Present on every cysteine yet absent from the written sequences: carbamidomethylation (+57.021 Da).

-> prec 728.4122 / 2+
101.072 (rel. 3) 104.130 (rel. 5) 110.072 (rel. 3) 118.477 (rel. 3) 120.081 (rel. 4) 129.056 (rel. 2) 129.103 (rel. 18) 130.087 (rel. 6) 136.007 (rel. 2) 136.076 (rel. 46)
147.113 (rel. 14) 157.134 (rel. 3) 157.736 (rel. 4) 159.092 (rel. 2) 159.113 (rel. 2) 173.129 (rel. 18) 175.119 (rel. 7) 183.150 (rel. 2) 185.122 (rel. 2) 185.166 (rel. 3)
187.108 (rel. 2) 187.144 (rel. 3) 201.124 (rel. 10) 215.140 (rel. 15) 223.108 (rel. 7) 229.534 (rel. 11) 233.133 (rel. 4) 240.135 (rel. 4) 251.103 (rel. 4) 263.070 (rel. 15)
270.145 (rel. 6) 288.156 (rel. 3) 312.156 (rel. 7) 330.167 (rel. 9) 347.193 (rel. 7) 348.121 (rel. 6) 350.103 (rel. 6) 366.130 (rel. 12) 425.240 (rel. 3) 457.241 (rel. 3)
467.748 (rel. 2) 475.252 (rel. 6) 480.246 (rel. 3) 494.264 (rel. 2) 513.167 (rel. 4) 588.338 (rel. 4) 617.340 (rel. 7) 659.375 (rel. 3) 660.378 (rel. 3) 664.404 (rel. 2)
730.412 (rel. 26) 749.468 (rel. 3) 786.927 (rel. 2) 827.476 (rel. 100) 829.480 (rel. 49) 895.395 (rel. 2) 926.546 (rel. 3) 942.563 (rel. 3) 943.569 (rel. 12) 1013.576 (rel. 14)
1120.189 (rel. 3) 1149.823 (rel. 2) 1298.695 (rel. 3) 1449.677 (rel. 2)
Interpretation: EISLSVPIGGGASLR, 99%
Chemical formula: C63H110N18O21; Explained intensity: 32%; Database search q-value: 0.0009; From protein: Borealin (Cdca8, Q8BHX3); Position in protein: 235-249; Taxon: Mus musculus; Stretches of unproven order: E1-S3, P7-I8, G9-L14
Assigned peaks: 827.48 y9, 215.14 a2, 1013.58 y11, 330.17 b3, 312.16 b3-H2O, 175.12 y1, 617.34 y7, 270.15 internal SLS-H2O, 425.24 b4-H2O, 926.55 y10, 288.16 internal SLS

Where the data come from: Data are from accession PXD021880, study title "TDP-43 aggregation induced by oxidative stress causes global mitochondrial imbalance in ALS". Species of origin: Mus musculus. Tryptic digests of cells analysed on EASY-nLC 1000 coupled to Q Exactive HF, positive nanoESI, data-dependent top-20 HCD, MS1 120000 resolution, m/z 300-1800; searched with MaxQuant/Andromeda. Protease used: trypsin. The mass spectrometer was Q Exactive HF. Note that fragments of known charge are reported as if singly charged.